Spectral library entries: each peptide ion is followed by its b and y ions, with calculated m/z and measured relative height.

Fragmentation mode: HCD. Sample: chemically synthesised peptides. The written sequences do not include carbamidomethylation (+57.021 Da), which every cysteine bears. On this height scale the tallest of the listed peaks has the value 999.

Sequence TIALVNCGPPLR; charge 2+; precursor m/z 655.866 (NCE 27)
- m/z:175.119, relInt:70, ann:y1
- m/z:215.139, relInt:569, ann:b2
- m/z:286.176, relInt:679, ann:b3
- m/z:288.203, relInt:10, ann:y2
- m/z:385.256, relInt:90, ann:y3
- m/z:399.260, relInt:270, ann:b4
- m/z:407.205, relInt:30, ann:y7++
- m/z:456.740, relInt:100, ann:y8++
- m/z:482.309, relInt:300, ann:y4
- m/z:498.329, relInt:70, ann:b5
- m/z:513.282, relInt:80, ann:y9++
- m/z:539.330, relInt:300, ann:y5
- m/z:548.800, relInt:180, ann:y10++
- m/z:605.342, relInt:20, ann:y11++
- m/z:612.372, relInt:20, ann:b6
- m/z:699.361, relInt:240, ann:y6
- m/z:772.402, relInt:20, ann:b7
- m/z:813.404, relInt:999, ann:y7
- m/z:829.424, relInt:20, ann:b8
- m/z:912.472, relInt:769, ann:y8
- m/z:1025.556, relInt:380, ann:y9
- m/z:1096.593, relInt:909, ann:y10

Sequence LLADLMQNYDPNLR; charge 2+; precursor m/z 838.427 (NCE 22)
- m/z:175.119, relInt:180, ann:y1
- m/z:227.175, relInt:270, ann:b2
- m/z:288.203, relInt:30, ann:y2
- m/z:298.213, relInt:100, ann:b3
- m/z:402.246, relInt:30, ann:y3
- m/z:413.239, relInt:340, ann:b4
- m/z:499.299, relInt:999, ann:y4
- m/z:526.324, relInt:220, ann:b5
- m/z:575.769, relInt:20, ann:y9++
- m/z:614.326, relInt:509, ann:y5
- m/z:657.364, relInt:240, ann:b6
- m/z:689.825, relInt:30, ann:y11++
- m/z:725.343, relInt:260, ann:y12++
- m/z:777.389, relInt:350, ann:y6
- m/z:781.885, relInt:60, ann:y13++
- m/z:785.423, relInt:200, ann:b7
- m/z:891.432, relInt:579, ann:y7
- m/z:899.466, relInt:100, ann:b8
- m/z:1019.490, relInt:699, ann:y8
- m/z:1062.529, relInt:180, ann:b9
- m/z:1150.531, relInt:669, ann:y9
- m/z:1177.556, relInt:470, ann:b10
- m/z:1263.615, relInt:160, ann:y10
- m/z:1378.642, relInt:190, ann:y11
- m/z:1449.679, relInt:210, ann:y12
- m/z:1501.736, relInt:80, ann:b13

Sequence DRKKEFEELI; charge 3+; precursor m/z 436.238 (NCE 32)
- m/z:132.102, relInt:759, ann:y1
- m/z:245.186, relInt:60, ann:y2
- m/z:264.666, relInt:10, ann:b4++
- m/z:272.135, relInt:50, ann:b2
- m/z:329.188, relInt:20, ann:b5++
- m/z:400.230, relInt:40, ann:b3
- m/z:402.722, relInt:80, ann:b6++
- m/z:467.243, relInt:220, ann:b7++
- m/z:528.325, relInt:50, ann:b4
- m/z:531.764, relInt:999, ann:b8++
- m/z:588.306, relInt:569, ann:b9++
- m/z:657.368, relInt:60, ann:b5
- m/z:804.436, relInt:50, ann:b6
- m/z:933.479, relInt:50, ann:b7
- m/z:1062.521, relInt:40, ann:b8

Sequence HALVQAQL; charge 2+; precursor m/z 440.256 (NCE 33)
- m/z:132.102, relInt:280, ann:y1
- m/z:209.103, relInt:529, ann:b2
- m/z:211.132, relInt:30, ann:b4++
- m/z:260.160, relInt:40, ann:y2
- m/z:275.161, relInt:290, ann:b5++
- m/z:310.679, relInt:40, ann:b6++
- m/z:322.187, relInt:549, ann:b3
- m/z:421.256, relInt:999, ann:b4
- m/z:549.314, relInt:749, ann:b5
- m/z:620.352, relInt:300, ann:b6
- m/z:748.410, relInt:60, ann:b7

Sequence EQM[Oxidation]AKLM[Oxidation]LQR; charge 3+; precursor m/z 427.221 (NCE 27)
- m/z:175.119, relInt:107, ann:y1
- m/z:208.634, relInt:21, ann:y3++
- m/z:258.108, relInt:43, ann:b2
- m/z:282.152, relInt:32, ann:y4++
- m/z:303.178, relInt:150, ann:y2
- m/z:338.694, relInt:140, ann:y5++
- m/z:402.742, relInt:505, ann:y6++
- m/z:416.262, relInt:398, ann:y3
- m/z:438.260, relInt:849, ann:y7++
- m/z:511.778, relInt:999, ann:y8++
- m/z:563.297, relInt:215, ann:y4
- m/z:575.807, relInt:21, ann:y9++
- m/z:676.381, relInt:236, ann:y5
- m/z:804.476, relInt:43, ann:y6
- m/z:875.513, relInt:21, ann:y7

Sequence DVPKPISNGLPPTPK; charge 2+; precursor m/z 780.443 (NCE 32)
- m/z:147.113, relInt:50, ann:y1
- m/z:215.103, relInt:50, ann:b2
- m/z:244.166, relInt:340, ann:y2
- m/z:312.155, relInt:20, ann:b3
- m/z:345.213, relInt:20, ann:y3
- m/z:442.266, relInt:30, ann:y4
- m/z:537.303, relInt:40, ann:b5
- m/z:539.319, relInt:969, ann:y5
- m/z:560.822, relInt:250, ann:y11++
- m/z:624.869, relInt:80, ann:y12++
- m/z:652.403, relInt:30, ann:y6
- m/z:673.396, relInt:400, ann:y13++
- m/z:709.424, relInt:40, ann:y7
- m/z:722.930, relInt:60, ann:y14++
- m/z:823.467, relInt:30, ann:y8
- m/z:910.499, relInt:200, ann:y9
- m/z:1021.568, relInt:50, ann:b10
- m/z:1023.583, relInt:50, ann:y10
- m/z:1120.636, relInt:999, ann:y11
- m/z:1248.731, relInt:60, ann:y12
- m/z:1316.721, relInt:30, ann:b13
- m/z:1345.784, relInt:70, ann:y13

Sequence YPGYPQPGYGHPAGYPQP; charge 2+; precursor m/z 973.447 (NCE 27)
- m/z:261.123, relInt:60, ann:b2
- m/z:318.145, relInt:460, ann:b3
- m/z:341.182, relInt:799, ann:y3
- m/z:481.208, relInt:490, ann:b4
- m/z:504.245, relInt:90, ann:y4
- m/z:609.272, relInt:80, ann:b11++
- m/z:706.320, relInt:250, ann:b6
- m/z:721.828, relInt:130, ann:b14++
- m/z:729.357, relInt:270, ann:y7
- m/z:733.347, relInt:290, ann:y14++
- m/z:803.372, relInt:340, ann:b7
- m/z:851.886, relInt:90, ann:b16++
- m/z:860.394, relInt:110, ann:b8
- m/z:891.915, relInt:190, ann:y17++
- m/z:915.915, relInt:999, ann:b17++
- m/z:1217.537, relInt:370, ann:b11
- m/z:1240.575, relInt:450, ann:y12
- m/z:1442.649, relInt:90, ann:b14
- m/z:1465.686, relInt:649, ann:y14
- m/z:1605.712, relInt:380, ann:b15

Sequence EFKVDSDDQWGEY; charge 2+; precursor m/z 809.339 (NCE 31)
- m/z:182.081, relInt:999, ann:y1
- m/z:277.118, relInt:50, ann:b2
- m/z:311.124, relInt:100, ann:y2
- m/z:368.145, relInt:100, ann:y3
- m/z:405.213, relInt:80, ann:b3
- m/z:468.701, relInt:20, ann:b8++
- m/z:504.282, relInt:200, ann:b4
- m/z:554.225, relInt:130, ann:y4
- m/z:619.309, relInt:130, ann:b5
- m/z:654.281, relInt:40, ann:b11++
- m/z:706.341, relInt:30, ann:b6
- m/z:821.368, relInt:60, ann:b7
- m/z:936.395, relInt:100, ann:b8
- m/z:1064.453, relInt:220, ann:b9
- m/z:1250.532, relInt:50, ann:b10
- m/z:1307.554, relInt:40, ann:b11
- m/z:1341.559, relInt:20, ann:y11
- m/z:1436.596, relInt:20, ann:b12

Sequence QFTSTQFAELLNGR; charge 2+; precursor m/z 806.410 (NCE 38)
- m/z:175.119, relInt:999, ann:y1
- m/z:232.140, relInt:163, ann:y2
- m/z:276.134, relInt:360, ann:b2
- m/z:346.183, relInt:279, ann:y3
- m/z:377.182, relInt:128, ann:b3
- m/z:459.267, relInt:163, ann:y4
- m/z:572.352, relInt:407, ann:y5
- m/z:701.394, relInt:360, ann:y6
- m/z:772.431, relInt:558, ann:y7
- m/z:919.500, relInt:604, ann:y8
- m/z:1047.558, relInt:279, ann:y9
- m/z:1148.606, relInt:290, ann:y10
- m/z:1235.638, relInt:372, ann:y11
- m/z:1336.686, relInt:511, ann:y12